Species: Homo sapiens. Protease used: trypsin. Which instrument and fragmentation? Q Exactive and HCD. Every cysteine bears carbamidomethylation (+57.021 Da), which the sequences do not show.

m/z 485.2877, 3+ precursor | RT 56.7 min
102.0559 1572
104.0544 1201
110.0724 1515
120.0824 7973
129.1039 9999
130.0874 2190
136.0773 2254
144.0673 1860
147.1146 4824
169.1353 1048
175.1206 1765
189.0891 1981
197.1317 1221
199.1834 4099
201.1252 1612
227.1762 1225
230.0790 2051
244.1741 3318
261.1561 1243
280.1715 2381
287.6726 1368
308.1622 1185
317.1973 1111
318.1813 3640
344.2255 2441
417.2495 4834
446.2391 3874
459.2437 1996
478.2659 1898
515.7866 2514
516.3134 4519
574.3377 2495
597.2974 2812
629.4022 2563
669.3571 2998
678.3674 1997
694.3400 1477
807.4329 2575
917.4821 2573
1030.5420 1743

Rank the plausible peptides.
{"EEDKIPLLVVGNK": "99%"}

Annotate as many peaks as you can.
129.1039 -> y1-H2O | 417.2495 -> y4 | 147.1146 -> y1 | 516.3134 -> y5 | 318.1813 -> y3 | 597.2974 -> b5-H2O | 807.4329 -> b7-H2O | 629.4022 -> y6 | 130.0874 -> y1-NH3 | 102.0559 -> a1 | 694.3400 -> b6-H2O | 261.1561 -> y2

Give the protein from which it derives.
Ras-related protein Ral-B (RALB, P11234), residues 117 to 129.

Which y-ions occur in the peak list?
y1, y2, y3, y4, y5 and y6.